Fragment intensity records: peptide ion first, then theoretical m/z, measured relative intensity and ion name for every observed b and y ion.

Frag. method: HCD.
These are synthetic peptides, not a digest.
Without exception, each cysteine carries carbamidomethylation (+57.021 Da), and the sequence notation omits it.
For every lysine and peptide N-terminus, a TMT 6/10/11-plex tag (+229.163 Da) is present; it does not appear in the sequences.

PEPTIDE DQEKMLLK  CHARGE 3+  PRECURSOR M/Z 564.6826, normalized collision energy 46
345.197	90	b1
376.276	100	y1
473.256	25	b2
480.282	31	b4^2+
489.360	48	y2
545.802	24	b5^2+
545.875	6	y5^2+
602.298	40	b3
602.444	28	y3
674.425	9	y7^2+
733.484	22	y4
959.556	6	b4

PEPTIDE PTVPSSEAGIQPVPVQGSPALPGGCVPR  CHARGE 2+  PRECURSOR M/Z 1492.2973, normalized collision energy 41
175.119	7	y1
272.172	14	y2
371.240	3	y3
428.271	100	b2
527.339	54	b3
645.314	3	y6
742.366	28	y7
798.456	3	b6
855.451	5	y8
927.498	9	b7
998.536	4	b8
1023.540	12	y10
1055.557	14	b9
1167.594	5	y12
1168.641	6	b10
1295.652	3	y13
1296.700	4	b11
1491.774	9	y15
1687.895	5	y17

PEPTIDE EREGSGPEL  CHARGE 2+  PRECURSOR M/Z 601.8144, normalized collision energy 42
132.102	25	y1
261.145	7	y2
351.193	14	b4^2+
358.197	42	y3
359.213	37	b1
394.709	20	b5^2+
415.219	14	y4
423.219	61	b6^2+
471.746	68	b7^2+
502.251	3	y5
515.314	8	b2
536.267	100	b8^2+
644.357	7	b3
688.315	7	y7
701.378	7	b4
788.410	12	b5
844.416	17	y8
845.431	53	b6
1071.527	8	b8

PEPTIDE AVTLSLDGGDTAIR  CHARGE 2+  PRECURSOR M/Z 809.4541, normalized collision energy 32
175.119	35	y1
288.203	3	y2
301.207	51	b1
359.240	5	y3
400.276	44	b2
460.288	88	y4
501.323	32	b3
575.315	1	y5
614.407	27	b4
632.336	2	y6
689.358	100	y7
701.440	23	b5
804.385	14	y8
814.524	11	b6
917.469	10	y9
929.551	60	b7
986.572	4	b8
1004.501	27	y10
1043.593	4	b9
1117.585	18	y11
1158.620	36	b10
1218.632	37	y12
1259.668	6	b11
1317.701	24	y13
1330.705	9	b12
1443.789	9	b13

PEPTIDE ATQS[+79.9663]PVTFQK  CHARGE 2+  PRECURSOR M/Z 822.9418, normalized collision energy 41
301.207	100	b1
376.276	95	y1
402.255	75	b2
504.334	36	y2
530.314	48	b3
651.403	26	y3
752.450	24	y4
948.572	14	y6

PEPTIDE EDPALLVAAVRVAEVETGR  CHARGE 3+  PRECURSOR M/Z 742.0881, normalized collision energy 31
175.119	7	y1
232.140	1	y2
333.188	23	y3
359.213	6	b1
462.231	2	y4
474.240	56	b2
508.778	1	y9^2+
561.299	13	y5
629.349	2	y12^2+
642.330	4	b4
682.909	7	b11^2+
690.342	3	y6
732.443	3	b12^2+
735.425	4	y14^2+
755.414	11	b5
761.379	7	y7
767.961	2	b13^2+
832.483	25	b14^2+
860.447	8	y8
868.498	9	b6
876.012	100	y17^2+
882.017	8	b15^2+
933.526	11	y18^2+
946.538	38	b16^2+
967.566	3	b7
997.062	4	b17^2+
1016.548	1	y9
1025.573	9	b18^2+
1038.603	3	b8
1109.640	2	b9

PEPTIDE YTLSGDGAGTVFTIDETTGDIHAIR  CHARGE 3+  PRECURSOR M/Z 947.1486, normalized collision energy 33
175.119	40	y1
288.203	20	y2
607.365	40	b3
609.383	60	y5
694.397	20	b4
781.432	40	y7
866.446	60	b6
882.479	80	y8
923.467	40	b7
983.527	40	y9
994.504	40	b8
1051.526	40	b9
1112.569	40	y10
1152.573	40	b10
1227.596	100	y11
1251.642	40	b11
1340.680	60	y12
1441.728	40	y13

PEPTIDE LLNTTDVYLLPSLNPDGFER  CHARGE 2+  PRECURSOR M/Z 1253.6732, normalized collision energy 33
175.119	16	y1
343.254	46	b1
456.338	29	b2
508.251	100	y4
570.381	21	b3
671.429	11	b4
720.331	15	y6
772.477	9	b5
834.374	8	y7
887.504	67	b6
947.458	6	y8
986.572	31	b7
1131.543	65	y10
1149.635	34	b8
1244.627	34	y11
1262.719	42	b9
1357.711	22	y12
1375.803	44	b10
1520.774	13	y13
1619.843	14	y14